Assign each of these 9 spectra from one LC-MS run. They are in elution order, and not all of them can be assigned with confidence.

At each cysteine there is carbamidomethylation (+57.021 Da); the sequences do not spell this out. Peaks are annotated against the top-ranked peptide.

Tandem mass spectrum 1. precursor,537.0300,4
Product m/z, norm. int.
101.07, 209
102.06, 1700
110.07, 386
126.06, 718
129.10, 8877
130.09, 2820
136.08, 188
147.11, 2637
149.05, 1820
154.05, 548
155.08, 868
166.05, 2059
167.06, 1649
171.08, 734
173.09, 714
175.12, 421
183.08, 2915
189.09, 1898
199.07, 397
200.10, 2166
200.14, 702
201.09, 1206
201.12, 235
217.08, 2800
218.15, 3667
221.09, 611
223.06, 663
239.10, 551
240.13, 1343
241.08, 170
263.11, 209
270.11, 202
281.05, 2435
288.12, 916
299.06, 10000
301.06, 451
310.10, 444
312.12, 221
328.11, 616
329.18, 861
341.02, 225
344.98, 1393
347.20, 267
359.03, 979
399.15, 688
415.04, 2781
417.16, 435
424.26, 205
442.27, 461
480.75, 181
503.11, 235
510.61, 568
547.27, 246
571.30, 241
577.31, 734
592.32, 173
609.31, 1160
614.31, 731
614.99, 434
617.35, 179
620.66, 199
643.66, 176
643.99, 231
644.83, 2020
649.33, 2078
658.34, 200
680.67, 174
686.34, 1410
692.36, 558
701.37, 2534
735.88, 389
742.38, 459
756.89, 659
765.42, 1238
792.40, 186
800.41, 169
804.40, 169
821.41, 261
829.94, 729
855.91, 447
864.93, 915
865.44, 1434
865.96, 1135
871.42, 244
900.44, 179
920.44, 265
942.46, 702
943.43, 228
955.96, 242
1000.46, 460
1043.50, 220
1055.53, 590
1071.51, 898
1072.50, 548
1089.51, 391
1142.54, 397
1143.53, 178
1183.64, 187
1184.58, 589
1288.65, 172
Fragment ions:
147.11  y1 +K
218.15  y2 +A
347.20  y3 +E
547.27  y5 +AE
480.75  y8 2+ +RQE
1089.51  y9 +E
609.31  y10 2+ +K
1288.65  y11 +A
644.83  y11 2+
701.37  y12 2+ +L
765.42  y13 2+ +K
510.61  y13 3+
829.94  y14 2+ +E
577.31  y15 3+ +A
649.33  y17 3+ +SE
200.10  b2 +AQ
129.10  y1-H2O
130.09  y1-NH3
200.14  y2-H2O
201.12  y2-NH3
329.18  y3-H2O
942.46  y8-H2O
943.43  y8-NH3
1071.51  y9-H2O
1072.50  y9-NH3
692.36  y12-H2O 2+
183.08  b2-NH3
270.11  b3-NH3
399.15  b4-NH3
955.96  b17-NH3 2+
288.12  int(SEA)
417.16  int(SEAE)
442.27  int(AEKL)
101.07  Imm-Q
102.06  Imm-E
Putative peptide: AQSEAEKLAKERQEAEEAK (strong)
Precursor mass error: +9.3 ppm | Residues the ladder does not order: A1-Q2, S3-E4, R12-E14, A15-E16

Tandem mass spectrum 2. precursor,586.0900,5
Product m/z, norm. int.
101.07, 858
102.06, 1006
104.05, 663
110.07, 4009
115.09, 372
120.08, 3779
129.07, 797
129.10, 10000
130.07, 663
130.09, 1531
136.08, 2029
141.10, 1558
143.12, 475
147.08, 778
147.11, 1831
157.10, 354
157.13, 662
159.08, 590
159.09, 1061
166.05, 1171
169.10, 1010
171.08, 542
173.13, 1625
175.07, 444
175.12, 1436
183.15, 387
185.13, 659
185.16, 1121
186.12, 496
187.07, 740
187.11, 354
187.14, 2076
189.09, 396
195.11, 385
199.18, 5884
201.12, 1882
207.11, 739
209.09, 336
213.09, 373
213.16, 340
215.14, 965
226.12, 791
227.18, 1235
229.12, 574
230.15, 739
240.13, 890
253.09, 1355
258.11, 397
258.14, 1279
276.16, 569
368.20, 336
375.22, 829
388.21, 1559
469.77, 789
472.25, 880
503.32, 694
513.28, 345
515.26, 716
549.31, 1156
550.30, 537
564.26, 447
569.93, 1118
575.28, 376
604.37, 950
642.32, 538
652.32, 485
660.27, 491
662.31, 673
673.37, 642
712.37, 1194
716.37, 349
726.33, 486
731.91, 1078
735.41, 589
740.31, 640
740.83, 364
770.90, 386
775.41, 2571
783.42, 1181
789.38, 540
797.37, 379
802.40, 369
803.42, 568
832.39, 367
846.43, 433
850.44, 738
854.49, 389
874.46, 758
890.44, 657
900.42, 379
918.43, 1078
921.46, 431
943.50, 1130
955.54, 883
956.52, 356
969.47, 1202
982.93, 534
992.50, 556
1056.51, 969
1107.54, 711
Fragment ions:
147.11  y1 +K
276.16  y2 +E
375.22  y3 +V
503.32  y4 +K
604.37  y5 +T
735.41  y6 +M
368.20  y6 2+
850.44  y7 +D
921.46  y8 +A
992.50  y9 +A
1107.54  y10 +D
227.18  b2 +II
129.10  y1-H2O
130.09  y1-NH3
258.14  y2-H2O
199.18  a2
258.11  int(DAA)
101.07  Imm-Q
102.06  Imm-E
104.05  Imm-M
110.07  Imm-H
120.08  Imm-F
136.08  Imm-Y
Putative peptide: IISSFKN(+0.98)KEDQYDHLDAADMTKVEK (very weak); alternatively IISSFKNKEDQYDHLDAADMTKVEK as its M+1 isotope (very weak); alternatively IISSFKNKEDQ(+0.98)YDHLDAADMTKVEK (very weak)

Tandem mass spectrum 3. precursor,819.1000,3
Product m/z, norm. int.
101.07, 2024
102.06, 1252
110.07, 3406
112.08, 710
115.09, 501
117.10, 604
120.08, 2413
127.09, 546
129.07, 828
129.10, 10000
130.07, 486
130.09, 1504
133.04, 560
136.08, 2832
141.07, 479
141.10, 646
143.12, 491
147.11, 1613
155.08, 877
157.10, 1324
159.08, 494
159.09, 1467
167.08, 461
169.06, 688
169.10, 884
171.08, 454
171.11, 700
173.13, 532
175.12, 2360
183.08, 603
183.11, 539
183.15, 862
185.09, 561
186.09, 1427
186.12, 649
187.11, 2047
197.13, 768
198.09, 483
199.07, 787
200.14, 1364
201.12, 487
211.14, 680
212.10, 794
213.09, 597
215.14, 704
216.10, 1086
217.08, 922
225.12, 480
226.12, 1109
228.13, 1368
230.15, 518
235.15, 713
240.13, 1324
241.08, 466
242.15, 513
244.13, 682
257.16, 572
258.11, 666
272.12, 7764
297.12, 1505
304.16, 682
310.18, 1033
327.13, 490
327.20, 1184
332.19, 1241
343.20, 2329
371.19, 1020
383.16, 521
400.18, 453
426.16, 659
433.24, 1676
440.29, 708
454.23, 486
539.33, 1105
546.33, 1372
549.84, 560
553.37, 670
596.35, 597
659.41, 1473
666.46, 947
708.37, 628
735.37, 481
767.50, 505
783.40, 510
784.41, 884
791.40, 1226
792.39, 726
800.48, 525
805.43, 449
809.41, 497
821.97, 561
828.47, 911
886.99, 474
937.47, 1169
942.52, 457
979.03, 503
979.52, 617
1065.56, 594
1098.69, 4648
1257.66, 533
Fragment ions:
147.11  y1 +K
332.19  y3 +GQ
433.24  y4 +T
546.33  y5 +L
659.41  y6 +I
1098.69  y10
549.84  y10 2+
821.97  y15 2+
979.03  y18 2+ +GQE
157.10  b2 +VG
272.12  b3 +D
371.19  b4 +V
130.09  y1-NH3
257.16  y2-H2O
129.10  a2
244.13  a3
343.20  a4
327.20  int(PTK)
400.18  int(GDVQ)
440.29  int(LPTK)
553.37  int(PTKII)
666.46  int(PTKIIL)
101.07  Imm-Q
102.06  Imm-E
Putative peptide: VGDVQGQESESQLPTKIILTGQK (strong)
Precursor mass error: -7.5 ppm | Residues the ladder does not order: V1-G2, G6-E8, S9-L13, P14-I17, G21-Q22

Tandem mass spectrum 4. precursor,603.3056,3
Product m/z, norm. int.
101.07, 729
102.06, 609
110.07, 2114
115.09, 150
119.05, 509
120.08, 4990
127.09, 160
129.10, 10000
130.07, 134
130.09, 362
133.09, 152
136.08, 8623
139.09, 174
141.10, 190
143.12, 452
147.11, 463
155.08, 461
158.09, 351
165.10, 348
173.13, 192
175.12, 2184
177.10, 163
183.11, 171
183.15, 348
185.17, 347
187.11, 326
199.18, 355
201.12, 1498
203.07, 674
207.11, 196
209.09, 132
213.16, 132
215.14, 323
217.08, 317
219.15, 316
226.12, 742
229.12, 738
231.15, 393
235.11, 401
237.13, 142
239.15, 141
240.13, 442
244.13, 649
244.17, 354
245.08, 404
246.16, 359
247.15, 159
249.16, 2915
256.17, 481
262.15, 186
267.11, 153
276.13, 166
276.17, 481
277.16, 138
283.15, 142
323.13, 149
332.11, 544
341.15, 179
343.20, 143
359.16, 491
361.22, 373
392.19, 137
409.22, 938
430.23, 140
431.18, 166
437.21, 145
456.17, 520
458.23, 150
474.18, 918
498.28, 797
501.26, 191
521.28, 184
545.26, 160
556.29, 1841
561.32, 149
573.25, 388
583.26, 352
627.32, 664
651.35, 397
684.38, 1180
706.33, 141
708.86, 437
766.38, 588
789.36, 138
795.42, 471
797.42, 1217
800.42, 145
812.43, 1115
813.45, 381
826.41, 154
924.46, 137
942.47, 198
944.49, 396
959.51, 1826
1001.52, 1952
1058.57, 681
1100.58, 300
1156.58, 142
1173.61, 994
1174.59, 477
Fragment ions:
175.12  y1 +R
246.16  y2 +A
409.22  y3 +Y
556.29  y4 +F
684.38  y5 +K
812.43  y6 +Q
959.51  y7 +F
1058.57  y8 +V
1173.61  y9 +D
651.35  y10 2+ +K
708.86  y11 2+ +D
766.38  y12 2+ +D
277.16  b2 +YI
158.09  y1-NH3
392.19  y3-NH3
795.42  y6-NH3
942.47  y7-NH3
521.28  y8-NH3 2+
1156.58  y9-NH3
249.16  a2
201.12  int(ID-CO)
207.11  int(YA-CO)
219.15  int(VF-CO)
229.12  int(ID)
235.11  int(YA)
244.13  int(DK)
247.15  int(VF)
276.13  int(FQ)
276.17  int(KF)
343.20  int(KDV)
359.16  int(DDK)
458.23  int(DKDV)
474.18  int(DDKD)
101.07  Imm-Q
120.08  Imm-F
136.08  Imm-Y
Putative peptide: YIDDKDVFQKFYAR (very strong)
Precursor mass error: +0.5 ppm | Residues the ladder does not order: Y1-I2

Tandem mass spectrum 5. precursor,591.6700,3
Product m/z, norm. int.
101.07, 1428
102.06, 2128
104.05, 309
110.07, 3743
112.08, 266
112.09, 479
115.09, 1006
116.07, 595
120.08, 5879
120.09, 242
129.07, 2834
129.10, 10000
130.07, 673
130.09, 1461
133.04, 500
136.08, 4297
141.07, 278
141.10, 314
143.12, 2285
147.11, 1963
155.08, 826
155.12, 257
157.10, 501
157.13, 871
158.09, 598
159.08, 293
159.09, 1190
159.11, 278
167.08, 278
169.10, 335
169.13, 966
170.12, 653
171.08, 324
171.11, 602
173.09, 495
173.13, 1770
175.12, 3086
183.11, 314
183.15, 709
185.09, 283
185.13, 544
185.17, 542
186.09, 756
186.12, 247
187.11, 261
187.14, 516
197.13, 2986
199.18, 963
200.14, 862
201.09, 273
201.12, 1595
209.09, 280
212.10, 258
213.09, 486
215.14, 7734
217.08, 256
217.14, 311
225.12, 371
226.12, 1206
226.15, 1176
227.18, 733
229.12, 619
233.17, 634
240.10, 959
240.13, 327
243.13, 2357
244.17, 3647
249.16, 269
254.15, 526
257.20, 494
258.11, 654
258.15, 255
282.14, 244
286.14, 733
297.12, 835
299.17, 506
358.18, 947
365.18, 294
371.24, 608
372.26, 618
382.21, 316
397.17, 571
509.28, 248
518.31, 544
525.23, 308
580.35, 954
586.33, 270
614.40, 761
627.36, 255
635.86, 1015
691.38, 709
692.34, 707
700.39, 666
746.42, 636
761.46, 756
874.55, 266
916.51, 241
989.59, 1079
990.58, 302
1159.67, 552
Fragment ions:
147.11  y1 +K
244.17  y2 +P
372.26  y3 +K
614.40  y5 +NK
761.46  y6 +F
874.55  y7 +L
989.59  y8 +D
1159.67  y10 +GI
580.35  y10 2+
243.13  b2 +EI
129.10  y1-H2O
130.09  y1-NH3
226.15  y2-H2O
635.86  y11-NH3 2+
700.39  y12-NH3 2+
225.12  b2-H2O
102.06  a1
215.14  a2
286.14  int(GID)
299.17  int(QGI)
371.24  int(NKK)
518.31  int(FNKK)
101.07  Imm-Q
120.08  Imm-F
Putative peptide: EIIEQGIDLFNKKPK as its M+1 isotope (strong)
Residues the ladder does not order: E1-I2, I3-Q5, G6-I7, N11-K12

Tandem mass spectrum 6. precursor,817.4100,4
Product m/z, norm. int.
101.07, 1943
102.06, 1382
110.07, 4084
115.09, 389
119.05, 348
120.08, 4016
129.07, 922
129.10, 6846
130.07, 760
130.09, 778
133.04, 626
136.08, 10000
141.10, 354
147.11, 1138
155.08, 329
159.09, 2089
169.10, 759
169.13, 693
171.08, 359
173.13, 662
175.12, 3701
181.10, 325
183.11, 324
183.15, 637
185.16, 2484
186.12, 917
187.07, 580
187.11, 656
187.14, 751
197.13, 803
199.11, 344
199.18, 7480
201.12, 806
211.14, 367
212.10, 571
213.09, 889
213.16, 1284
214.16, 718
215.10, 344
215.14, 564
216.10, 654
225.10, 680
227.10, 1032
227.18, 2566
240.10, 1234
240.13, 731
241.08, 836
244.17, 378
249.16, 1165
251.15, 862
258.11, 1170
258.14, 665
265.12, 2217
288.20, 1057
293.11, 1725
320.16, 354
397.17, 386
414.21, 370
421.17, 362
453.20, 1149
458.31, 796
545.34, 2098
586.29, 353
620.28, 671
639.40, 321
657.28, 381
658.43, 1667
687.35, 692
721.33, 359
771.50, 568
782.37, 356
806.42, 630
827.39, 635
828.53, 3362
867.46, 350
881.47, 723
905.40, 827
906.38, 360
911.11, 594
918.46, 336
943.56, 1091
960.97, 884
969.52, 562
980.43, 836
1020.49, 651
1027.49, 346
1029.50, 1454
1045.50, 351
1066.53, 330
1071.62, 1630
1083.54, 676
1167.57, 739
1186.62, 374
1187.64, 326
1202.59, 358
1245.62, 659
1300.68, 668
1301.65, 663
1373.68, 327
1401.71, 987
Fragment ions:
175.12  y1 +R
288.20  y2 +L
458.31  y4 +GI
545.34  y5 +S
658.43  y6 +I
771.50  y7 +L
828.53  y8 +G
943.56  y9 +D
1071.62  y10 +Q
1186.62  y11 +D
1300.68  y12 +N
1401.71  y13 +T
960.97  y18 2+
1029.50  y19 2+ +H
1167.57  y21 2+ +YI
1245.62  y23 2+ +GV
227.18  b2 +II
1020.49  y19-H2O 2+
1301.65  y24-NH3 2+
199.18  a2
173.13  int(IS-CO)
183.11  int(IS-H2O)
186.12  int(GK)
187.07  int(EG)
201.12  int(IS)
216.10  int(TN)
225.10  int(HS)
240.10  int(EQ-H2O)
240.13  int(ISG-H2O)
251.15  int(IH)
258.11  int(EQ)
258.14  int(ISG)
265.12  int(YE-CO)
293.11  int(YE)
320.16  int(GVY)
421.17  int(YEQ)
101.07  Imm-Q
102.06  Imm-E
110.07  Imm-H
133.04  Imm-C(cam)
136.08  Imm-Y
Putative peptide: IIYEQEGVYIHSSCGKTNDQDGLISGILR as its M+1 isotope (strong)
Residues the ladder does not order: Y3-E6, G7-V8, Y9-I10, S12-K16, G26-I27

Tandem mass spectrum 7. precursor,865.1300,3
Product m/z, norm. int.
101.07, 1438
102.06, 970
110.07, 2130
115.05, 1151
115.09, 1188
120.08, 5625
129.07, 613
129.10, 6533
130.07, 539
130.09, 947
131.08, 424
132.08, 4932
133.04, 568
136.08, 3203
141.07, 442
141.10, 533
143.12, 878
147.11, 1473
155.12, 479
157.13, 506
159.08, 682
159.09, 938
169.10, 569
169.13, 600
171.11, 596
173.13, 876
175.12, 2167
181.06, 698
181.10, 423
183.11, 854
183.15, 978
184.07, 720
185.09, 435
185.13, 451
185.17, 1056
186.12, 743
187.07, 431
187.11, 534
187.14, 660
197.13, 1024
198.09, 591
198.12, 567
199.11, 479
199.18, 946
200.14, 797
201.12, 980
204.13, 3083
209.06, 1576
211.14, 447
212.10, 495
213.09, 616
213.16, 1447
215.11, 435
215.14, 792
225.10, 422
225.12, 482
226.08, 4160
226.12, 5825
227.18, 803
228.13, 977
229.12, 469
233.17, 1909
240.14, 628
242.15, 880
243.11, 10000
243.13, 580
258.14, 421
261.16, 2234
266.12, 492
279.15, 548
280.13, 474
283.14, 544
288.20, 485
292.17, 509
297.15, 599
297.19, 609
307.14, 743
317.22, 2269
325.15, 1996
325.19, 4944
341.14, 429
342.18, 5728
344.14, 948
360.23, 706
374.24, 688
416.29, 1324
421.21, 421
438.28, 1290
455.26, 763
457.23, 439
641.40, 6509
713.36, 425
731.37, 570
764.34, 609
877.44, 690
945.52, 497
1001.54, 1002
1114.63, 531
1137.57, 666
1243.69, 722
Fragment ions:
147.11  y1 +K
204.13  y2 +G
317.22  y3 +I
416.29  y4 +V
641.40  y6 +PQ
1001.54  y9 +CSI
1114.63  y10 +I
243.11  b2 +NQ
342.18  b3 +V
455.26  b4 +L
129.10  y1-H2O
130.09  y1-NH3
186.12  y2-H2O
187.11  y2-NH3
225.10  b2-H2O
226.08  b2-NH3
325.15  b3-NH3
731.37  b12-NH3 2+
215.11  a2
325.19  int(PQV)
344.14  int(LDD)
360.23  int(VLF)
374.24  int(LFL)
421.21  int(YKE)
457.23  int(LLDD)
101.07  Imm-Q
102.06  Imm-E
120.08  Imm-F
133.04  Imm-C(cam)
136.08  Imm-Y
Putative peptide: NQVLFLLDDYKEICSIPQVIGK as its M+1 isotope (strong)
Residues the ladder does not order: N1-Q2, F5-E12, C14-I16, P17-Q18

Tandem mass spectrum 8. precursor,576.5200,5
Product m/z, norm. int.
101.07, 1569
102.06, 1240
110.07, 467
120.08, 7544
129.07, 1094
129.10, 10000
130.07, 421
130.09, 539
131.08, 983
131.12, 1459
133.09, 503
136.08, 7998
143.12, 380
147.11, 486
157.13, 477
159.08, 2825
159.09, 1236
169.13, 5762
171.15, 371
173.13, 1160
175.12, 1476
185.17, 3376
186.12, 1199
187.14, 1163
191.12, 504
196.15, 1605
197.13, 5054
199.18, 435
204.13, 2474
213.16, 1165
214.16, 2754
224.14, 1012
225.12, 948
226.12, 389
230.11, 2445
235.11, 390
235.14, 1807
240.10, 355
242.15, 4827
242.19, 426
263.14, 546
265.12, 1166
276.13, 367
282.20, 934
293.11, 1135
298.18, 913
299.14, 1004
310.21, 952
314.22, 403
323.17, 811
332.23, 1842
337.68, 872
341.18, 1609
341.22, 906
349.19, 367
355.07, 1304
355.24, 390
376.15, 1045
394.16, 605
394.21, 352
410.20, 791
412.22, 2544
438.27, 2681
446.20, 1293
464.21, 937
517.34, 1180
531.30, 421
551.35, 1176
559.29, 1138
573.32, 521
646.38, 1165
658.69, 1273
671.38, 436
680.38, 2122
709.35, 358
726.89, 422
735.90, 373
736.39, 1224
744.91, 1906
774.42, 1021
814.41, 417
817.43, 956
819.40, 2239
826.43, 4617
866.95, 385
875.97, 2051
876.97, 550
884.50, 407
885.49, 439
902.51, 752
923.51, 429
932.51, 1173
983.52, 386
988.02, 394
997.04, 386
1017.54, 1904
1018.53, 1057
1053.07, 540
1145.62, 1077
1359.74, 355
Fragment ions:
147.11  y1 +K
204.13  y2 +G
332.23  y3 +K
517.34  y5 +GK
646.38  y6 +E
902.51  y8 +QQ
1017.54  y9 +D
1145.62  y10 +K
573.32  y10 2+
1359.74  y12 +TL
680.38  y12 2+
744.91  y13 2+ +E
826.43  y14 2+ +Y
875.97  y15 2+ +V
932.51  y16 2+ +I
1053.07  y18 2+ +IQ
159.08  b2 +TG
230.11  b3 +A
464.21  b5 +FS
129.10  y1-H2O
130.09  y1-NH3
186.12  y2-H2O
314.22  y3-H2O
884.50  y8-H2O
885.49  y8-NH3
671.38  y12-H2O 2+
735.90  y13-H2O 2+
736.39  y13-NH3 2+
817.43  y14-H2O 2+
866.95  y15-H2O 2+
923.51  y16-H2O 2+
988.02  y17-NH3 2+
446.20  b5-H2O
559.29  b6-H2O
131.08  a2
276.13  int(GAF)
298.18  int(SIP)
310.21  int(IPV)
341.22  int(VIQ)
355.24  int(IQI)
376.15  int(YET-H2O)
394.16  int(YET)
438.27  int(PVIQ)
551.35  int(PVIQI)
101.07  Imm-Q
102.06  Imm-E
120.08  Imm-F
136.08  Imm-Y
Putative peptide: TGAFSIPVIQIVYETLKDQQEGKKGK as its M+1 isotope (strong)
Residues the ladder does not order: T1-G2, F4-S5, I6-V8, I9-Q10, T15-L16, G22-K23

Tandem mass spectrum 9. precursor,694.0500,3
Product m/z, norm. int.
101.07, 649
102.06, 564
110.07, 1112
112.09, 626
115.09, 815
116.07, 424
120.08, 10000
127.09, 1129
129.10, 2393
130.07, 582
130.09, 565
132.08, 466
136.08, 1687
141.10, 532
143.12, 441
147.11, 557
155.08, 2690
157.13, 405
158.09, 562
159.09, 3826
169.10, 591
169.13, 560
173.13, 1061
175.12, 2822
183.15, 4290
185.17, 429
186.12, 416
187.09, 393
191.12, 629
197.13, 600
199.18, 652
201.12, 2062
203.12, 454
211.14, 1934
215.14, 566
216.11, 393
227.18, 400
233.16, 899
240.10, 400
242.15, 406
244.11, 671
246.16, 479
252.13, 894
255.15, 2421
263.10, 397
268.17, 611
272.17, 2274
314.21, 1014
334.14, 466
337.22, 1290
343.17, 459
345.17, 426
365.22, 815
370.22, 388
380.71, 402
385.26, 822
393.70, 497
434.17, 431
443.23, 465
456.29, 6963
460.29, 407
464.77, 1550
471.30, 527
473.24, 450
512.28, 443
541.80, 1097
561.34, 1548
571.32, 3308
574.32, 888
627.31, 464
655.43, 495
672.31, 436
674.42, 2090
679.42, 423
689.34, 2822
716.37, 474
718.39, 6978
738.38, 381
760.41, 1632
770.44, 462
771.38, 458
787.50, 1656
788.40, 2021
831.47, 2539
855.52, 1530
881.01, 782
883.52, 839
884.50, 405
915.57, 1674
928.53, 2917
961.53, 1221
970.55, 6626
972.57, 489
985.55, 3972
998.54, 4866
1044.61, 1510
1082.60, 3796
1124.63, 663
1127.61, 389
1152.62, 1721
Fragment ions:
175.12  y1 +R
272.17  y2 +P
385.26  y3 +L
456.29  y4 +A
571.32  y5 +D
718.39  y6 +F
831.47  y7 +L
928.53  y8 +P
464.77  y8 2+
985.55  y9 +G
1082.60  y10 +P
541.80  y10 2+
881.01  y16 2+
434.17  b4
689.34  b6 +VR
345.17  b6 2+
788.40  b7 +V
443.23  b8 2+ +P
998.54  b9 +L
1152.62  b11 +PG
158.09  y1-NH3
255.15  y2-NH3
672.31  b6-NH3
771.38  b7-NH3
760.41  a7
970.55  a9
1124.63  a11
127.09  int(PG-CO)
155.08  int(PG)
169.13  int(VP-CO)
183.15  int(PL-CO)
197.13  int(VP)
211.14  int(PL)
252.13  int(PGP)
263.10  int(FD)
268.17  int(LPG)
334.14  int(FDA)
365.22  int(PLPG)
370.22  int(NVR)
473.24  int(PLFD)
512.28  int(PGPLF)
627.31  int(PGPLFD)
112.09  Imm-R-NH3
120.08  Imm-F
Putative peptide: DGFNVRVPLPGPLFDALPR (very strong)
Precursor mass error: +0.8 ppm | Residues the ladder does not order: D1-F3, V5-R6

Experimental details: Taxon: Homo sapiens. Conditions of this sample: material: peripheral blood mononuclear cells; treatment: inflammatory stimulation; extract: cytoplasmic protein fraction; method: Q Exactive, shotgun LC-MS/MS. Enzyme: trypsin. The data were collected using HCD fragmentation.